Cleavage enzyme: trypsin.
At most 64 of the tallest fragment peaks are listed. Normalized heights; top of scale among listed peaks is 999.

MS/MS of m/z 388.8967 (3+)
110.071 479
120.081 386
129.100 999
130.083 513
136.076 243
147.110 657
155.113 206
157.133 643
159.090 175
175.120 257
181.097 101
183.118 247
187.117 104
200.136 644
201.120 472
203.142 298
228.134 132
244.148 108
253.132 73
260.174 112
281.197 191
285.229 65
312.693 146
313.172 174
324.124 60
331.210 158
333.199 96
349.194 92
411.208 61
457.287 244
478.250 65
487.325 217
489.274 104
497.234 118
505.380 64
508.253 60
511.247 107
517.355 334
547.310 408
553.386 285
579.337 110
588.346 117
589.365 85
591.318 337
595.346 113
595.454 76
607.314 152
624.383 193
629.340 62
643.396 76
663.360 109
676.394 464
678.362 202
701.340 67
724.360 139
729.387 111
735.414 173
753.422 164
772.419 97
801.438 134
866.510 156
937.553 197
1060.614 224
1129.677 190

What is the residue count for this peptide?
Number of residues: 11.

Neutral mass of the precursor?
Neutral mass = 3 × (m/z − 1.00728) = 1163.668 Da.

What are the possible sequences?
NIALEHGVALK, probability 99%

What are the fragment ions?
200.14 = a2, 110.07 = immonium H, 487.33 = y5, 678.36 = b6, 937.55 = y9, 624.38 = y6, 735.41 = y7-H2O, 753.42 = y7, 866.51 = y8, 312.69 = y6++, 228.13 = b2

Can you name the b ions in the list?
b2 and b6.

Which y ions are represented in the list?
y5, y6, y7, y8 and y9.

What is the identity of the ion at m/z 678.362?
The signal at m/z 678.362 corresponds to b6, namely the first 6 residues (NIALEH), charge 1+.